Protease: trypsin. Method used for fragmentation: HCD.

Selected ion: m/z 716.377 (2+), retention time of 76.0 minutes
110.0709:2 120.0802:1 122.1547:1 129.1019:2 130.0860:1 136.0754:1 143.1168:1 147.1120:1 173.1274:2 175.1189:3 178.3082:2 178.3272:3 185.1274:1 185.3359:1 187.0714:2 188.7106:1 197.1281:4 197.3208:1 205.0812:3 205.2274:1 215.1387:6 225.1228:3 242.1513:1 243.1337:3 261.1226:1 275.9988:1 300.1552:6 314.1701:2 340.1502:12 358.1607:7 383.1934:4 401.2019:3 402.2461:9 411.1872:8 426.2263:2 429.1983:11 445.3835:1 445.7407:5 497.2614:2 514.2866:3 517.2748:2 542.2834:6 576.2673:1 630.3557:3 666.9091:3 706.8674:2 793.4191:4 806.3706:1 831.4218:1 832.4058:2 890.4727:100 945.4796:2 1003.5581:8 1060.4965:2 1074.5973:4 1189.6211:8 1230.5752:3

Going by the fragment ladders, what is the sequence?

The neutral mass calculated from the precursor m/z 716.377 and charge 2+ is 1430.739 Da.

The y-ion series, read from the C-terminus, with a start of 19.018 (water plus a proton):
y1 175.1189: +156.1011 = R
y ion 402.2461: +227.1272 = a gap (could be A + R, or L/I + N, or Q + V, in either order)
y ion 517.2748: +115.0287 = D
y ion 630.3557: +113.0809 = L/I
y ion 793.4191: +163.0634 = Y
y ion 890.4727: +97.0536 = P
y ion 1003.5581: +113.0854 = L/I
y ion 1074.5973: +71.0392 = A
y ion 1189.6211: +115.0238 = D
Final y -> MH+: 242.13 = a gap (could be E + L/I, or K + N, in either order)

b series, N-terminal residue first, counted from a proton (1.007):
b2 243.1337: +242.1264 = a gap (could be E + L/I, or K + N, in either order)
b3 358.1607: +115.0270 = D
b4 429.1983: +71.0376 = A
b5 542.2834: +113.0851 = L/I

The steps fix [gap 242.1264]DALPYLD[gap 227.1272]R, where a mass stands for residues that they leave open. Any L could be I.

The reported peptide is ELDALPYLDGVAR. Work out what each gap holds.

242.1264: EL, 242.127 by calculation
227.1272: GVA, 227.127 by calculation
Its calculated mass is 1430.741 Da, and the precursor gives 1430.739.

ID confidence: 0.99
Peak assignments: 136.08 -> Y immonium; 175.12 -> y1; 185.13 -> internal-AL; 187.07 -> internal-DA; 215.14 -> a2; 225.12 -> b2-H2O; 243.13 -> b2; 261.12 -> internal-PY; 300.16 -> internal-LDA; 340.15 -> b3-H2O; 358.16 -> b3; 401.20 -> a4; 402.25 -> y4; 411.19 -> b4-H2O; 429.20 -> b4; 445.74 -> y8 2+; 514.29 -> a5; 517.27 -> y5; 542.28 -> b5; 630.36 -> y6; 793.42 -> y7; 890.47 -> y8; 1003.56 -> y9; 1074.60 -> y10; 1189.62 -> y11